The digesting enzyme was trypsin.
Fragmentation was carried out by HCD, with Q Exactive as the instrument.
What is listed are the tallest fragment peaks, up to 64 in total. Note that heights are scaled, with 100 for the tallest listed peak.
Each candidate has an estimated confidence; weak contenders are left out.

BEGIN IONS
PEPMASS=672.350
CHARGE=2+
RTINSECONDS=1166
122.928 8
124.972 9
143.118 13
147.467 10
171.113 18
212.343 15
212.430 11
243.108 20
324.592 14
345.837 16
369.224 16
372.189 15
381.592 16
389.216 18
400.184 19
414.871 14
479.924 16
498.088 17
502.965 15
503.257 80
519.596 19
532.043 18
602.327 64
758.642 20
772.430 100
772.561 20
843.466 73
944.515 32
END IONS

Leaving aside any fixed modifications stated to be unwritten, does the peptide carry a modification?
None to report.

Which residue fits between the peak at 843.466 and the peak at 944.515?
The residue matching the gap of 101.049 is threonine (T), residue mass 101.048.

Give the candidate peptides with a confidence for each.
1. VANDTAVAVNQGGK (confident, 99%)

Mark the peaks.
{"143.12": "a2", "171.11": "b2", "243.11": "internal NQ", "372.19": "y4-NH3", "389.22": "y4", "400.18": "b4", "503.26": "y5", "602.33": "y6", "772.43": "y8", "843.47": "y9", "944.52": "y10"}

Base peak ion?
Assignment for m/z 772.430: y8, i.e. the last 8 residues (VAVNQGGK), charge 1+.

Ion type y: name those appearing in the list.
y4, y5, y6, y8, y9 and y10.